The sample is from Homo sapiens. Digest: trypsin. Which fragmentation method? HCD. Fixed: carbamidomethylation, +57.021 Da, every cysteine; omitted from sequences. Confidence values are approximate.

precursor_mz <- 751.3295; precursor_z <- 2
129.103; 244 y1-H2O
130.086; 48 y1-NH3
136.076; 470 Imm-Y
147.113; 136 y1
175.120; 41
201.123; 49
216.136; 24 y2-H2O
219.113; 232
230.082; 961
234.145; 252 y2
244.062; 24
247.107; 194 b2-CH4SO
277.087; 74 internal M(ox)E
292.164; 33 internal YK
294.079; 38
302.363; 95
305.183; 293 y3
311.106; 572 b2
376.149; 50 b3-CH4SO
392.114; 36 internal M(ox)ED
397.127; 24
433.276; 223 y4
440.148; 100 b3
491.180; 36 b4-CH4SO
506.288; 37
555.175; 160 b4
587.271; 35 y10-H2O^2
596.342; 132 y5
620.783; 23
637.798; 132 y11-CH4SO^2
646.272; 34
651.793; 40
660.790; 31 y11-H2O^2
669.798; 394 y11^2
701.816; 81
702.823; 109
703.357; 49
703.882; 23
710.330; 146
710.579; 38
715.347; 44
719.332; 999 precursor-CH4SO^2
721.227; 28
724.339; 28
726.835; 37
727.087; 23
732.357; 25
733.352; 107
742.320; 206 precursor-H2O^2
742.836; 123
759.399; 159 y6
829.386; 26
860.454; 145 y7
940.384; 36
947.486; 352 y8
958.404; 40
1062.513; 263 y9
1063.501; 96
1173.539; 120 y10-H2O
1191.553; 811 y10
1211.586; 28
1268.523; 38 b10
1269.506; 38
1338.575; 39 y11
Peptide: YM(ox)EDSTYYKASK, probability 99%
Modified residues: oxidation on M2 | Molecular formula: C66H96N14O24S | Backbone bonds with an ion: 11 of 11 | From protein: Focal adhesion kinase 1 (PTK2, Q05397) | Residues: 570-581 | Taxon: Homo sapiens | Precursor neutral mass: 1500.644 Da | Order taken from the database: none